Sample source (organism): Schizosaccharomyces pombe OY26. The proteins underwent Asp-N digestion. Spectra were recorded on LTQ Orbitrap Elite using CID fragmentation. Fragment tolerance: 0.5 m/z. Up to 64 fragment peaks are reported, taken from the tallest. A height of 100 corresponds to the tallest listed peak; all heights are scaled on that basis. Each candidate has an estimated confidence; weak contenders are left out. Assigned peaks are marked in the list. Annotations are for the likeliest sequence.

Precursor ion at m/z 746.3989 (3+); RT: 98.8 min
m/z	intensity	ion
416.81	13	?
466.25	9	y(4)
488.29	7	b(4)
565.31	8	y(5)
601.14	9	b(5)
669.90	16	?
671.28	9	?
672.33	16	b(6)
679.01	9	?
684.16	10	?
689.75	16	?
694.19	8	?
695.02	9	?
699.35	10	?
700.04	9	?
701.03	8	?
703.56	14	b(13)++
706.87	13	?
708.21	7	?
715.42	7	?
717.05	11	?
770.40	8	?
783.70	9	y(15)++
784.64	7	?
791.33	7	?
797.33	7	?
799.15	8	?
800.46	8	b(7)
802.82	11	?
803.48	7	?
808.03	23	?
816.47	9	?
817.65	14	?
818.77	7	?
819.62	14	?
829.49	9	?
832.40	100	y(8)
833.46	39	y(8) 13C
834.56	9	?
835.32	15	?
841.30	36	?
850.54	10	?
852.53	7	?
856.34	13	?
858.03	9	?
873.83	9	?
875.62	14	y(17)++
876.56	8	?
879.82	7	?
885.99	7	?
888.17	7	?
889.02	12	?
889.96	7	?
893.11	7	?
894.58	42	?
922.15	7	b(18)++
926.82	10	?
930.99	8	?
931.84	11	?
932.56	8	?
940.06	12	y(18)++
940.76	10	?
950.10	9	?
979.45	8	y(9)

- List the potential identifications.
  DDKELAKSLGSNFPGIVAFTK 0.99

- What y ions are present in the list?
  y4, y5, y8, y9, y15, y17 and y18.

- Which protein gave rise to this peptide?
  Putative protein disulfide-isomerase C1F5.02 (SPAC1F5.02, Q10057), residues 181 to 201.